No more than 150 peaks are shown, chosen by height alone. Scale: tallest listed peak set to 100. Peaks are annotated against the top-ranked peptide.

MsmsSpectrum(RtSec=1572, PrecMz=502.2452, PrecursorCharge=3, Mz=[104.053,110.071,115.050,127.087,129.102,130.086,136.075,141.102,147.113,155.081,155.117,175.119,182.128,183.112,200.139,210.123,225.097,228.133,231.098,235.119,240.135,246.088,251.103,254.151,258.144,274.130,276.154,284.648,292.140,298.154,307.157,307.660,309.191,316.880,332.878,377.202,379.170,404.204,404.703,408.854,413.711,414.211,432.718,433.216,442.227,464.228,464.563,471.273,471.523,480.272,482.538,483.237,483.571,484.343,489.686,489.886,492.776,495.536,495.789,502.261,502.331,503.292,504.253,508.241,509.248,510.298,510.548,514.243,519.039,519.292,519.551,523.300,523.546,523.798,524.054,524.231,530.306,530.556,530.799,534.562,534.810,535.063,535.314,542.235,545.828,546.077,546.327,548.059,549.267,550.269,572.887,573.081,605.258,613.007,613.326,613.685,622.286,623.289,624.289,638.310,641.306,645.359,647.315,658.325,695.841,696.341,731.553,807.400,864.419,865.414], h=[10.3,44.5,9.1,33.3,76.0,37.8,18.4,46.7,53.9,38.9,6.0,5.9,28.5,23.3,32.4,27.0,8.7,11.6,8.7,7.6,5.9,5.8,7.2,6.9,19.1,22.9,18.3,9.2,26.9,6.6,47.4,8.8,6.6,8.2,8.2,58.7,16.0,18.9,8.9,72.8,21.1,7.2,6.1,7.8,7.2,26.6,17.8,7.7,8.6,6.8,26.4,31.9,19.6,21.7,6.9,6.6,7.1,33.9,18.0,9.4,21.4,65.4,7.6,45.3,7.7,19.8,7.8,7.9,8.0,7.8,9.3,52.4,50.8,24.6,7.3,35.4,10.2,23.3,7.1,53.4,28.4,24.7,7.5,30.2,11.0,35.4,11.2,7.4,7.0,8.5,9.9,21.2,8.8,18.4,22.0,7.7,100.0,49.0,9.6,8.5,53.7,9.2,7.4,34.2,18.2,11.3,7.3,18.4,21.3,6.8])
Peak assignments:
- y1 +K, 147.113
- y2 +E, 276.154
- y3 +T, 377.202
- y4 +M, 508.241
- y5 +N, 622.286
- y6 +K[+114.0429], 864.419
- y6^2+, 432.718
- y11^3+, 483.237
- b2 +GP, 155.081
- b3 +H, 292.140
- b4 +S, 379.170
- b5 +Y, 542.235
- b6 +V, 641.306
- b7^2+ +K[+114.0429], 442.227
- y1-18, 129.102
- y1-17, 130.086
- y2-18, 258.144
- y5-17, 605.258
- b3-18, 274.130
- b5-18, 524.231
- b7-18^2+, 433.216
- a2, 127.087
- a5, 514.243
- Imm-M, 104.053
- Imm-H, 110.071
- Imm-Y, 136.075
- y11^3+ 13C, 483.571
- y4 13C, 509.248
- y5 13C, 623.289
- y5 13C2, 624.289
- y6 13C, 865.414
Ranking:
- GPHSYVK[+114.0429]NMTEK 99%
PTMs: a diglycine remnant of ubiquitin on K7
Molecular formula: C64H101N19O21S
Precursor mass error: -0.2 ppm
Explained intensity: 40%
Cleavages seen: 11 of 11
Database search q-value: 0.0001
Residues whose order the peaks leave open: none

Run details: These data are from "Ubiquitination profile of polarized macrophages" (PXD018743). The sample was sourced from Mus musculus. Sample details: material: macrophages; treatment: interleukin-4; extract: K-ε-GG ubiquitin remnant peptide enrichment. Peptides were generated by digestion with trypsin. Tandem mass spectra were obtained on Q Exactive by means of HCD fragmentation.